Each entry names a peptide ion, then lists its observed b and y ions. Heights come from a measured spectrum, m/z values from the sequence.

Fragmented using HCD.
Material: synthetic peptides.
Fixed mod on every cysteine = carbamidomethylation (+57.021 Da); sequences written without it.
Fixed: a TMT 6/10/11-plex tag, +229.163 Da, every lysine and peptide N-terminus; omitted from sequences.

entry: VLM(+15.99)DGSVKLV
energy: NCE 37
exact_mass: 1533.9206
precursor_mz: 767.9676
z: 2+
mzs: [231.170, 329.239, 442.323, 588.428, 589.358, 652.886, 687.497, 704.385, 709.428, 761.406, 774.529, 831.550, 848.439, 946.577, 1093.612, 1206.697]
intensities: [8, 100, 50, 34, 3, 17, 14, 16, 10, 3, 7, 53, 4, 18, 4, 6]
label: ["y2", "b1", "b2", "y3", "b3", "b8^2+", "y4", "b4", "b9^2+", "b5", "y5", "y6", "b6", "y7", "y8", "y9"]

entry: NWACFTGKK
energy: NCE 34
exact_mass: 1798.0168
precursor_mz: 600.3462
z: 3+
mzs: [344.213, 367.270, 376.276, 395.781, 446.305, 519.839, 530.292, 599.855, 601.330, 635.373, 712.381, 728.413, 733.534, 761.360, 790.555, 891.603, 908.429, 1009.476, 1038.671, 1198.702]
intensities: [51, 4, 39, 16, 11, 14, 26, 100, 33, 45, 13, 39, 2, 13, 14, 9, 4, 4, 5, 6]
label: ["b1", "y2^2+", "y1", "y3^2+", "y4^2+", "y5^2+", "b2", "y6^2+", "b3", "y7^2+", "b8^2+", "y8^2+", "y2", "b4", "y3", "y4", "b5", "b6", "y5", "y6"]

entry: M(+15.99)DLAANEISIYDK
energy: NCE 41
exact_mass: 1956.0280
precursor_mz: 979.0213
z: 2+
mzs: [376.276, 377.206, 491.303, 492.233, 605.317, 654.366, 676.354, 747.391, 767.450, 854.482, 861.434, 967.566, 990.476, 1096.609, 1210.652, 1281.689, 1352.726]
intensities: [100, 3, 20, 13, 6, 34, 6, 2, 11, 21, 2, 7, 3, 3, 3, 3, 2]
label: ["y1", "b1", "y2", "b2", "b3", "y3", "b4", "b5", "y4", "y5", "b6", "y6", "b7", "y7", "y8", "y9", "y10"]

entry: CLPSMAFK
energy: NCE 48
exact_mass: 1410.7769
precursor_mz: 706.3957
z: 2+
mzs: [363.215, 376.276, 390.201, 503.285, 523.344, 594.381, 600.338, 687.370, 725.422, 812.454, 818.410, 909.507]
intensities: [14, 20, 100, 15, 9, 5, 1, 5, 2, 2, 2, 3]
label: ["y4^2+", "y1", "b1", "b2", "y2", "y3", "b3", "b4", "y4", "y5", "b5", "y6"]

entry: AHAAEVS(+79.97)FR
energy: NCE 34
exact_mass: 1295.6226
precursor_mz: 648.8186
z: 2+
mzs: [175.119, 301.207, 322.187, 355.195, 404.729, 438.266, 509.303, 580.340, 709.383]
intensities: [100, 90, 59, 23, 5, 55, 51, 48, 79]
label: ["y1", "b1", "y2", "b5^2+", "b6^2+", "b2", "b3", "b4", "b5"]

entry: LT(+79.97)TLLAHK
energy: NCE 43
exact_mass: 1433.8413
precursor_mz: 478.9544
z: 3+
mzs: [257.171, 292.690, 343.254, 349.232, 376.276, 513.335, 524.268, 584.372, 625.316, 697.456, 738.400, 851.484]
intensities: [67, 10, 17, 2, 100, 44, 3, 27, 4, 5, 4, 1]
label: ["y2^2+", "y3^2+", "b1", "y4^2+", "y1", "y2", "b2", "y3", "b3", "y4", "b4", "b5"]